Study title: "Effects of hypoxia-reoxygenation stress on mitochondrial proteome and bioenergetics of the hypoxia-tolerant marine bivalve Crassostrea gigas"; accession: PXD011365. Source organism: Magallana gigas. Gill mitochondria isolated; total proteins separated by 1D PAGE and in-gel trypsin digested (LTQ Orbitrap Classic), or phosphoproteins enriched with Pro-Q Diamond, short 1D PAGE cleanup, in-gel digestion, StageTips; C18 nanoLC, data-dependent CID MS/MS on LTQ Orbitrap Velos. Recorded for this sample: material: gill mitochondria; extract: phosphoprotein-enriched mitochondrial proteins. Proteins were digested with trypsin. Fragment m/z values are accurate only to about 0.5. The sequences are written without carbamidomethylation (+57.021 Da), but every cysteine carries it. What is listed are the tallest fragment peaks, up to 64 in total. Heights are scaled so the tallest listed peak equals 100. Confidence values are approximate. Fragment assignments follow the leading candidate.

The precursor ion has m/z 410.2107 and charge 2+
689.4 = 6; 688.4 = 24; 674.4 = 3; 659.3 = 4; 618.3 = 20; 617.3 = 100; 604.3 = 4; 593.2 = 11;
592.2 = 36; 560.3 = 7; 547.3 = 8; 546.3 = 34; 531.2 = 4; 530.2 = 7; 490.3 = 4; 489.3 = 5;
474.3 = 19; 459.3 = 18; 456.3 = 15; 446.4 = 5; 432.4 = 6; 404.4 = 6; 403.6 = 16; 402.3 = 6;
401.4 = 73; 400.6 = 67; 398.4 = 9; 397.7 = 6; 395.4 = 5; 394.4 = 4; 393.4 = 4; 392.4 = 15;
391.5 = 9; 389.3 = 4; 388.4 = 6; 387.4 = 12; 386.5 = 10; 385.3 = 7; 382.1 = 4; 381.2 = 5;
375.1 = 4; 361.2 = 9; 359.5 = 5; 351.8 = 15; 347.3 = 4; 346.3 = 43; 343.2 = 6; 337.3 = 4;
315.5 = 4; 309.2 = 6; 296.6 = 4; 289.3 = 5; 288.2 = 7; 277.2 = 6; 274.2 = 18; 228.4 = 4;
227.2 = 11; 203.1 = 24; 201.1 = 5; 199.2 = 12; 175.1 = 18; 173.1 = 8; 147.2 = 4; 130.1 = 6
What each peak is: y3+ +GNR at 346.3 | y4+ +L at 459.3 | y5+ +S at 546.3 | y6+ +A at 617.3 | y7+ +A at 688.4 | b2+ +MA at 203.1 | b3+ +A at 274.2 | b4+ +S at 361.2 | b5+ +L at 474.3 | b4-H2O+ at 343.2 | b5-H2O+ at 456.3 | y1+ or a2+ at 175.1 | prec-H2O++ at 401.4 | y5+ iso1 at 547.3 | y6+ iso1 at 618.3 | y7+ iso1 at 689.4
Best candidate: MAASLGNR (prob. 0.99)
Mods: none
Molecular formula: C32H58N12O11S
Calculated mass: 818.4069 Da
Precursor mass error: -0.0 ppm
Backbone bonds with an ion: 5 of 7
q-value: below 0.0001
Order not fixed by the main ion series: G6-R8